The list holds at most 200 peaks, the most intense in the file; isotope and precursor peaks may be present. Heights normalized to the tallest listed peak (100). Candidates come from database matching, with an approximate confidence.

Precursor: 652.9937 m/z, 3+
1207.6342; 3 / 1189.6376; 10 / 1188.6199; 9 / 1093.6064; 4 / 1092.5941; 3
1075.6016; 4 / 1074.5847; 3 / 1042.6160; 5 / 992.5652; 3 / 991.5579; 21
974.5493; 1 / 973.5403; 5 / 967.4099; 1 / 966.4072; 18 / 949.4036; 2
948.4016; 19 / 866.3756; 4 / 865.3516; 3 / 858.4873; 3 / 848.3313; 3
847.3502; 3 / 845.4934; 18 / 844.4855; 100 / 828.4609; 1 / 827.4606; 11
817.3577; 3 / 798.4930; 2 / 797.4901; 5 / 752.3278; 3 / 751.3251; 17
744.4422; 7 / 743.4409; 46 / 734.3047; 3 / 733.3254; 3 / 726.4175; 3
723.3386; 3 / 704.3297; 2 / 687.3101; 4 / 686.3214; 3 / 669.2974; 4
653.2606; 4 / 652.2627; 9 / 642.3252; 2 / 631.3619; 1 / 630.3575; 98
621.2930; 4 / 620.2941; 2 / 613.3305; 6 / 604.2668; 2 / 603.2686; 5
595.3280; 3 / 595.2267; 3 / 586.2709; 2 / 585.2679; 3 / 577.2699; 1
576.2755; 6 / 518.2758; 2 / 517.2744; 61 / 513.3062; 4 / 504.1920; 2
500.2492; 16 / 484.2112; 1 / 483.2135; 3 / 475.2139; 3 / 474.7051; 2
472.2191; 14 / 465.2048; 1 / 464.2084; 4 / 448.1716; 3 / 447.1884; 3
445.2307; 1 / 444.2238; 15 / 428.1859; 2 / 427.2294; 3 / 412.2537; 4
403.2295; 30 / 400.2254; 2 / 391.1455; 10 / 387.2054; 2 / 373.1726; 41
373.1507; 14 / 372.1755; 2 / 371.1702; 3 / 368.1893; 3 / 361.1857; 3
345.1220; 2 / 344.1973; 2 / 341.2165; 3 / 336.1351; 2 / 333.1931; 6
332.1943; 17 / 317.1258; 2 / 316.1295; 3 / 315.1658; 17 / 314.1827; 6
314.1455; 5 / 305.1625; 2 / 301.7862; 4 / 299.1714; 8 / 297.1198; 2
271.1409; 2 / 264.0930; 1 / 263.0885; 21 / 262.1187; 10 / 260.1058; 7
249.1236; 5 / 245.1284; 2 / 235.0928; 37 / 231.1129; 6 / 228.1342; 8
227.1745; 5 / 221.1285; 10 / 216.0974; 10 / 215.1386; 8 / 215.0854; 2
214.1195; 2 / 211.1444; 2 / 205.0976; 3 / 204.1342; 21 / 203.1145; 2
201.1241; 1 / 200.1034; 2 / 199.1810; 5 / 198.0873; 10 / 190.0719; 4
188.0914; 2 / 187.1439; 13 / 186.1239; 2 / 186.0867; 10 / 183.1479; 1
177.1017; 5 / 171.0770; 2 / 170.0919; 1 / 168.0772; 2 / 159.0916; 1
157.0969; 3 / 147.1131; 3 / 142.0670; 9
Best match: MMQGFGVNTFTLINAQGK
Reliability: 99%
PTMs: none
Error: -0.2 ppm
Matched intensity: 76%
Backbone bonds with an ion: 15 of 17
Protein match: Catalase (SMACR_04557, A0A8S8ZIV8)
Protein's organism: Sordaria macrospora
Observed mass: 1955.959 Da
Peak assignments:
| m/z | ion |
|---|---|
| 844.4855 | y8 |
| 630.3575 | y6 |
| 517.2744 | y5 |
| 743.4409 | y7 |
| 235.0928 | a2 |
| 403.2295 | y4 |
| 204.1342 | y2 |
| 991.5579 | y9 |
| 263.0885 | b2 |
| 948.4016 | b9-18 |
| 845.4934 | y8 13C |
| 966.4072 | b9 |
| 751.3251 | b7 |
| 332.1943 | y3 |
| 315.1658 | y3-17 |
| 500.2492 | y5-17 |
| 187.1439 | internal TL-28 |
| 827.4606 | y8-17 |
| 221.1285 | internal TF-28 |
| 216.0974 | internal NT |
| 1189.6376 | y11-17 |
| 391.1455 | b3 |
| 186.0867 | internal QG |
| 262.1187 | internal GFG |
| 198.0873 | internal NT-18 |
| 1188.6199 | y11-18 |
| 215.1386 | internal TL |
| 299.1714 | internal INA |
| 228.1342 | internal IN |
| 744.4422 | y7 13C |
| 260.1058 | internal MQ |
| 314.1827 | y3-18 |
| 613.3305 | y6-17 |
| 231.1129 | internal TF-18 |
| 199.1810 | internal LI-28 |
| 249.1236 | internal TF |
| 314.1455 | internal NAQ |
| 973.5403 | y9-18 |
| 227.1745 | internal LI |
| 177.1017 | internal GF-28 |
| 412.2537 | internal LINA |
| 1093.6064 | y10 13C |
| 371.1702 | internal NAQG |
| 734.3047 | b7-17 |
| 157.0969 | internal GV |
| 992.5652 | y9 13C |
| 847.3502 | b8-18 |
| 448.1716 | b4 |
| 726.4175 | y7-17 |
| 595.2267 | b5 |
| 147.1131 | y1 |
| 848.3313 | b8-17 |
| 1092.5941 | y10 |
| 733.3254 | b7-18 |
| 361.1857 | internal GFGV |
| 1074.5847 | y10-18 |
| 341.2165 | internal LIN |
| 205.0976 | internal GF |
| 752.3278 | b7 13C |
| 427.2294 | internal INAQ |
| 271.1409 | internal GVN |
| 518.2758 | y5 13C |
| 949.4036 | b9-18 13C |
| 214.1195 | internal VN |
| 200.1034 | internal AQ |
| 317.1258 | internal MQG |
| 372.1755 | internal NAQG 13C |
| 186.1239 | y2-18 |
| 631.3619 | y6 13C |
| 974.5493 | y9-18 13C |
| 828.4609 | y8-17 13C |
| 967.4099 | b9 13C |
| 264.0930 | b2 13C |

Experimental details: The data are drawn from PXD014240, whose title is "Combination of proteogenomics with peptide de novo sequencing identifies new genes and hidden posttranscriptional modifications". Material from Sordaria macrospora was analysed. Experimental condition: strain: R19027 (wild type); genotype: wild type; genome: PRJNA391581; material: mycelium; time: 7 days; medium: BMM liquid medium; method: trypsin digestion, pH 8. Proteolysis: trypsin.